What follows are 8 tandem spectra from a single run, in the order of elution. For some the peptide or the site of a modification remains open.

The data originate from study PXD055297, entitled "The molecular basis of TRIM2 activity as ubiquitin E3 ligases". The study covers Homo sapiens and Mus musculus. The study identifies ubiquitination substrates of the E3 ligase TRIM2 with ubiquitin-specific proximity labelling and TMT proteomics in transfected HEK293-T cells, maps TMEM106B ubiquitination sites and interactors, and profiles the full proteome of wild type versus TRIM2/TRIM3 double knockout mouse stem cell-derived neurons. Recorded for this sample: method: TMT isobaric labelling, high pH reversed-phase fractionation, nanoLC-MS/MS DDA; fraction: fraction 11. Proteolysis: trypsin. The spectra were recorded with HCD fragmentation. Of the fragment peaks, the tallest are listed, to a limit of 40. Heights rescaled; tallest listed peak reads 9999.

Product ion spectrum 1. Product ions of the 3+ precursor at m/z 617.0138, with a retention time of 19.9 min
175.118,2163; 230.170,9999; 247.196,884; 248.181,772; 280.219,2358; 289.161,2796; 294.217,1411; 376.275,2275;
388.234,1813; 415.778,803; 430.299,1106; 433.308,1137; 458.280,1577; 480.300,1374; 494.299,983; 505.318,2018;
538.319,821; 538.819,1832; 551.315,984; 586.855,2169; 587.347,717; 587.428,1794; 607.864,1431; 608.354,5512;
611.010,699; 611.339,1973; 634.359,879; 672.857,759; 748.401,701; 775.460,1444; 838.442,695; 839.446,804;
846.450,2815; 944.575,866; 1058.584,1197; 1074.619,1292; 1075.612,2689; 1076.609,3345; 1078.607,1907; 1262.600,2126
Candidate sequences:
1) [+229.1629]-K[+229.1629]PSSENNEEK[+229.1629]: 99%
Peak annotations: 376.275 y1, 505.318 y2, 634.359 y3, 748.401 y4, 1262.600 y9, 587.428 b1, 294.217 b1^2, 494.299 b5^2, 551.315 b6^2, 672.857 b8^2, 611.010 p-H2O^3, 611.339 p-NH3^3, 230.170 cleaved tag

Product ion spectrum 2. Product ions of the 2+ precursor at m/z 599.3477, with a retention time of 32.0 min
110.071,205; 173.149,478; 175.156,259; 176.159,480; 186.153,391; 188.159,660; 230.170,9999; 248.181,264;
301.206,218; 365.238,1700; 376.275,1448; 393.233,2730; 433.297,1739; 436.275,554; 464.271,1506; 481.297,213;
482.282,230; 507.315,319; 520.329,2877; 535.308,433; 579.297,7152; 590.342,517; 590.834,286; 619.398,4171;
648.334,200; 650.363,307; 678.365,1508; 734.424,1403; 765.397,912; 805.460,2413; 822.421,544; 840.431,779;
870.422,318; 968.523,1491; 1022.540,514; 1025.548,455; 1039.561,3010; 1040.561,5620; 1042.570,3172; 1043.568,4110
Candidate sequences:
1) [+229.1629]-YADVSGK[+229.1629]: 99%
Peak annotations: 376.275 y1, 433.297 y2, 520.329 y3, 619.398 y4, 734.424 y5, 805.460 y6, 393.233 b1, 464.271 b2, 579.297 b3, 678.365 b4, 765.397 b5, 822.421 b6, 365.238 a1, 436.275 a2, 590.342 p-H2O^2, 590.834 p-NH3^2, 230.170 cleaved tag

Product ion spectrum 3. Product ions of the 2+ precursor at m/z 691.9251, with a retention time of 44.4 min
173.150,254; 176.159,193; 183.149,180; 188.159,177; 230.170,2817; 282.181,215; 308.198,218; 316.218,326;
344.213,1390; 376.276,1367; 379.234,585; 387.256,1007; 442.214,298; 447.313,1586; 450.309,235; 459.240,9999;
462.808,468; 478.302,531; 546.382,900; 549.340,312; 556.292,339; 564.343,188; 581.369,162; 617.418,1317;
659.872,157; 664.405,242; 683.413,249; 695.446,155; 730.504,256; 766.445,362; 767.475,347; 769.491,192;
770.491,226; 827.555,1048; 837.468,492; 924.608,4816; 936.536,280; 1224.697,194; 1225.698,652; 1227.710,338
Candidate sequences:
1) [+229.1629]-NDPPIAVAK[+229.1629]: 99%
Peak annotations: 376.276 y1, 447.313 y2, 546.382 y3, 617.418 y4, 730.504 y5, 827.555 y6, 924.608 y7, 462.808 y7^2, 344.213 b1, 459.240 b2, 556.292 b3, 837.468 b6, 936.536 b7, 442.214 b2-NH3, 316.218 a1, 683.413 p-NH3^2, 282.181 int(PIA), 308.198 int(PPI), 379.234 int(PPIA), 478.302 int(PPIAV), 549.340 int(PPIAVA), 230.170 cleaved tag

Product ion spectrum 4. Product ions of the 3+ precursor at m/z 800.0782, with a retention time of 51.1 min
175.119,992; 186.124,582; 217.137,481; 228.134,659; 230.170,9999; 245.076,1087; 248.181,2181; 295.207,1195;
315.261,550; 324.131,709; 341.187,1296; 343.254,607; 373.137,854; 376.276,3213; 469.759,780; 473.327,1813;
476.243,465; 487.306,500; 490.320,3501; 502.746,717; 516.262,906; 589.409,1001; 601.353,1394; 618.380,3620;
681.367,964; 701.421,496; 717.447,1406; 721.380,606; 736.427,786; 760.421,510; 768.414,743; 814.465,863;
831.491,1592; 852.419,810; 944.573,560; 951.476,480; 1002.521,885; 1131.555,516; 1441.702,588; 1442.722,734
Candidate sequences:
1) M[+15.9949]SMK[+229.1629]EVDEQMLNVQNK[+229.1629]: 50%
2) MSM[+15.9949]K[+229.1629]EVDEQMLNVQNK[+229.1629]: 45%
Too few site-determining ions to place the modification firmly.
Peak annotations for the first candidate: 376.276 y1, 490.320 y2, 618.380 y3, 717.447 y4, 831.491 y5, 944.573 y6, 852.419 b5, 476.243 b6^2, 601.353 y3-NH3, 814.465 y5-NH3, 1002.521 b7-CH4SO, 1131.555 b8-CH4SO, 373.137 int(DEQ), 230.170 cleaved tag

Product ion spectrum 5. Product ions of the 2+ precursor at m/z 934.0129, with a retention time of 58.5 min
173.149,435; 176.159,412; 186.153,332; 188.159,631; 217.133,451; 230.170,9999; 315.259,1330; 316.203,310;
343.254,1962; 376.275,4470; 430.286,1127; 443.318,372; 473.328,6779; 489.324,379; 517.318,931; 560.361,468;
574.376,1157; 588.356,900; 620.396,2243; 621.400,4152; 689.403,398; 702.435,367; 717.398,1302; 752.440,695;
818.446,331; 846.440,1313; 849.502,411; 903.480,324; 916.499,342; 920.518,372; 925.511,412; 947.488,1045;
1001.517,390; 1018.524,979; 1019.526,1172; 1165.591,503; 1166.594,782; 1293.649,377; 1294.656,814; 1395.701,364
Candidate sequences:
1) [+229.1629]-LSSAEETAFQTPK[+229.1629]: 99%
Peak annotations: 376.275 y1, 473.328 y2, 574.376 y3, 702.435 y4, 849.502 y5, 343.254 b1, 430.286 b2, 517.318 b3, 588.356 b4, 717.398 b5, 846.440 b6, 947.488 b7, 1018.524 b8, 1165.591 b9, 1293.649 b10, 315.259 a1, 489.324 a3, 560.361 a4, 689.403 a5, 818.446 a6, 230.170 cleaved tag, 1019.526 b8+i

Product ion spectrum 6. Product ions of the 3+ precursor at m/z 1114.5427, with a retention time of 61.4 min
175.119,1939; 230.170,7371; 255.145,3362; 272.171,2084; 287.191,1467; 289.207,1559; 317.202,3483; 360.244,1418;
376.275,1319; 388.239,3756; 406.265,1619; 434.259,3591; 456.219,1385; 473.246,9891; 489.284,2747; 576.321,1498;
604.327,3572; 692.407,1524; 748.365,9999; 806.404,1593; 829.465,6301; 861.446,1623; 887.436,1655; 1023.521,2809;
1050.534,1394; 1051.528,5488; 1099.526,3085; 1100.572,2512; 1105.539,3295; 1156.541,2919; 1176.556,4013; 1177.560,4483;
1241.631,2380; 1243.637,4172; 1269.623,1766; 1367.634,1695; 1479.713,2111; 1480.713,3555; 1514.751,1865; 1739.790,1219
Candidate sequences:
1) [+229.1629]-GFP[+15.9949]GP[+15.9949]P[+15.9949]GPDGLP[+15.9949]GSM[+15.9949]GPP[+15.9949]GTP[+15.9949]SVDHGFLVTR: 35%
Peak annotations: 175.119 y1, 692.407 y6, 829.465 y7, 1243.637 y11, 1514.751 y14, 806.404 y15^2, 287.191 b1, 434.259 b2, 604.327 b4, 887.436 b7, 1099.526 b9, 1156.541 b10, 1269.623 b11, 406.265 a2, 1241.631 a11, 230.170 cleaved tag

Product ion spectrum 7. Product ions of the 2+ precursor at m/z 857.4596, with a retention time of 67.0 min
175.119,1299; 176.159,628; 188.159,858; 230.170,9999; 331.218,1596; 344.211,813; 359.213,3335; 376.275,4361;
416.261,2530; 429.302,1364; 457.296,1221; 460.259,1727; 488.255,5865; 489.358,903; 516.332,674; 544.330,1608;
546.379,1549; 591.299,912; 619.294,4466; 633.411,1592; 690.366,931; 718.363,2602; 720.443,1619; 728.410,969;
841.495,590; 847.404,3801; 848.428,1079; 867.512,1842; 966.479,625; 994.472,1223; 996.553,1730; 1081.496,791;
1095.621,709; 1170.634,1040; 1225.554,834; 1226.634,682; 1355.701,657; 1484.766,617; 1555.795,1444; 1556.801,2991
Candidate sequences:
1) [+229.1629]-EEMVEFSSGLK[+229.1629]: 99%
Peak annotations: 376.275 y1, 489.358 y2, 546.379 y3, 633.411 y4, 720.443 y5, 867.512 y6, 996.553 y7, 1095.621 y8, 1355.701 y10, 359.213 b1, 488.255 b2, 619.294 b3, 718.363 b4, 847.404 b5, 994.472 b6, 1081.496 b7, 1225.554 b9, 331.218 a1, 460.259 a2, 591.299 a3, 690.366 a4, 966.479 a6, 230.170 cleaved tag

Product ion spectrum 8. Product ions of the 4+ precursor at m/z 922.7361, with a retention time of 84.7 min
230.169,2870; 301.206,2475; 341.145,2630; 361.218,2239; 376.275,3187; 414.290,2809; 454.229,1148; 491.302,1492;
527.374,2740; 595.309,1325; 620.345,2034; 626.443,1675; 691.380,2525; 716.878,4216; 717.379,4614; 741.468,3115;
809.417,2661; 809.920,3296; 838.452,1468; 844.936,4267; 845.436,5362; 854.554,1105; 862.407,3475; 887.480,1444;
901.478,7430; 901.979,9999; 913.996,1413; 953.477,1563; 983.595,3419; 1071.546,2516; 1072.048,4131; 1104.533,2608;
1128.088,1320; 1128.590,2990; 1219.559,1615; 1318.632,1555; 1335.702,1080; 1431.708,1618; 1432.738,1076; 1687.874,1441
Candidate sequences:
1) [+229.1629]-SHC[+47.9847]IAEVEK[+229.1629]DAIPENLPPLTADFAEDK[+229.1629]: 35%
Peak annotations: 376.275 y1, 491.302 y2, 620.345 y3, 691.380 y4, 838.452 y5, 953.477 y6, 1335.702 y10, 1432.738 y11, 716.878 y11^2, 809.417 y25^4, 809.920 b10^2, 845.436 b11^2, 901.979 b12^2, 1072.048 b15^2, 1128.590 b16^2, 341.145 int(PEN), 454.229 int(IPEN), 595.309 int(PPLTAD), 230.169 cleaved tag, 717.379 y11^2+i